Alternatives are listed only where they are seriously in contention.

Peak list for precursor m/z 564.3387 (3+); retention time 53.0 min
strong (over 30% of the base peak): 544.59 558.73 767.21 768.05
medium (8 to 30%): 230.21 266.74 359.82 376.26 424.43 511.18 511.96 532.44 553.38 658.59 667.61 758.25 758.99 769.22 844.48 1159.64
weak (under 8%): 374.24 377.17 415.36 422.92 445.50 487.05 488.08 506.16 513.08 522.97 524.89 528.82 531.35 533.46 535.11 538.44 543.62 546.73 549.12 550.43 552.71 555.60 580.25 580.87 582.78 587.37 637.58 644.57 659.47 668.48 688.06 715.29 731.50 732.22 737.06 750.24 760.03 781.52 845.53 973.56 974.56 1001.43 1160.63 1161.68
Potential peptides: {"[TMT6plex]-K[TMT6plex]QEEADRK[TMT6plex]": "99%"}
Modifications: a TMT 6/10/11-plex tag on the N-terminus, a TMT 6/10/11-plex tag on K1 and a TMT 6/10/11-plex tag on K8
Chemical formula: C64[13C]12H130N17[15N]3O22
Theoretical neutral mass: 1689.9982 Da
Backbone bonds with an ion: 6 of 7
Measured neutral mass: 1689.994 Da
Stretches of unproven order: A5-D6
Fragment assignments: 558.73: prec-H2O 3+; 424.43: y5 2+; 266.74: y2 2+; 532.44: y2; 359.82: y4 2+; 658.59: b7 2+; 376.26: y1; 1159.64: b6; 844.48: b3; 1160.63: b6 iso1; 552.71: y7 2+; 973.56: b4; 580.25: b6 2+; 533.46: y2 iso1; 845.53: b3 iso1; 974.56: b4 iso1; 422.92: b3 2+; 715.29: b2; 377.17: y1 iso1

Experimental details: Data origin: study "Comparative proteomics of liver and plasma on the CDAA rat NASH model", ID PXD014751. Species sampled: Rattus norvegicus. Sample conditions: strain: Han Wistar (RjHan:WI); time: 12 weeks on diet; diet: CDAA and CSAA animals mixed in one TMT plex. Cleaved with trypsin. Instrument and fragmentation method: Orbitrap Fusion Lumos, CID. Fragments were measured at unit resolution, so match them within 0.5 m/z.